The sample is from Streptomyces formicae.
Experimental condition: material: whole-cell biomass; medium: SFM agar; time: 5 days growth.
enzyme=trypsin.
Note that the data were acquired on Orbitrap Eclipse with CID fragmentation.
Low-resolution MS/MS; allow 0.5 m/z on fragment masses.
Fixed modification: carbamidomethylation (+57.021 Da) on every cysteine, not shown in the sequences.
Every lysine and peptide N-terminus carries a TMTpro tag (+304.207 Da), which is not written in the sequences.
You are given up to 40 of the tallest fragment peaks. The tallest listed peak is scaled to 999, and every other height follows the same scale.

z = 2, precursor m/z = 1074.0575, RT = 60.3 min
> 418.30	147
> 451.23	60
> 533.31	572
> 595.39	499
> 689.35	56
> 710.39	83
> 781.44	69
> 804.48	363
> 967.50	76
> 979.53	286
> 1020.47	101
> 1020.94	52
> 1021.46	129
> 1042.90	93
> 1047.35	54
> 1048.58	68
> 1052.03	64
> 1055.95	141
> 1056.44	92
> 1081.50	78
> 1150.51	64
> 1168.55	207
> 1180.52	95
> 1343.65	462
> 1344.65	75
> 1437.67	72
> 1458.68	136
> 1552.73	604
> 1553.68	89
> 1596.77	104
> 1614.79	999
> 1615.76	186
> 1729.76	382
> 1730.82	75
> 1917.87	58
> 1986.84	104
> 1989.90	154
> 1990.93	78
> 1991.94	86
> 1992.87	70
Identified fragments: 451.23 y1 +K, 595.39 y3 +GS, 710.39 y4 +D, 781.44 y5 +A, 979.53 y7 +PT, 1180.52 y9 +NS, 1343.65 y10 +Y, 1458.68 y11 +D, 1614.79 y13 +GV, 1729.76 y14 +N(deam), 418.30 b1 +I, 533.31 b2 +N(deam), 689.35 b4 +GV, 804.48 b5 +D, 967.50 b6 +Y, 1081.50 b7 +N, 1168.55 b8 +S, 1437.67 b11 +PTA, 1552.73 b12 +D, 1048.58 y8-H2O, 1596.77 y13-H2O, 1150.51 b8-H2O, 1344.65 y10 iso1, 1553.68 b12 iso1, 1615.76 y13 iso1, 1730.82 y14 iso1
Peptide candidates:
1. IN(deam)GVDYNSPTADGSK (almost certain, 98%)
Elemental formula: C80[13C]14H149N19[15N]4O33
Precursor mass error: -1.6 ppm
Explained intensity: 82%
Backbone bonds with an ion: 11 of 14
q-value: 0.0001
Source protein: Neutral metalloproteinase (KY5_0630c, A0A291Q2C1)
Neutral mass: 2146.100 Da
Order taken from the database: G3-V4, P9-T10, G13-S14